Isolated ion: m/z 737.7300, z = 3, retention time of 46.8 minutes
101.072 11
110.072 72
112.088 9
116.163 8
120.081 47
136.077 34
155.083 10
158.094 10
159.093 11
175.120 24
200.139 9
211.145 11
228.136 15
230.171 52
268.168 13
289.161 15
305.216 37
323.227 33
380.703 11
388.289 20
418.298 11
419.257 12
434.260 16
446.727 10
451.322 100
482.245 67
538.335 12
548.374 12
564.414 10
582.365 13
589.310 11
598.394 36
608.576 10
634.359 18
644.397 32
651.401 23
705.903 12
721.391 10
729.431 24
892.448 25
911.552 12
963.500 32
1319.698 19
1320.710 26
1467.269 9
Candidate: (+304.21)-NSQSGNALTAYAMFK(+304.21)
Est. probability: 0.99
Formula: C85[13C]14H157N21[15N]4O29S
Cleavages seen: 8 of 14
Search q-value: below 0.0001
Protein: Protein FAM210A (Fam210a, Q8BGY7)
Protein positions: 182-196
Protein's organism: Mus musculus
Measured neutral mass: 2210.168 Da
Order taken from the database: S2-Q3, G5-N6, L8-A12
Assignments: 451.32 (y1); 120.08 (imm F); 305.22 (whole tag); 598.39 (y2); 136.08 (imm Y); 963.50 (b7); 892.45 (b6); 729.43 (y3); 634.36 (b3); 419.26 (b1); 101.07 (imm Q); 721.39 (b4)

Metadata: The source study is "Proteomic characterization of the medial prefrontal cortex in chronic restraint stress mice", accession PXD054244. The sample was obtained from Mus musculus. Enzyme: trypsin. The experiment used Orbitrap Fusion Lumos as its mass spectrometer.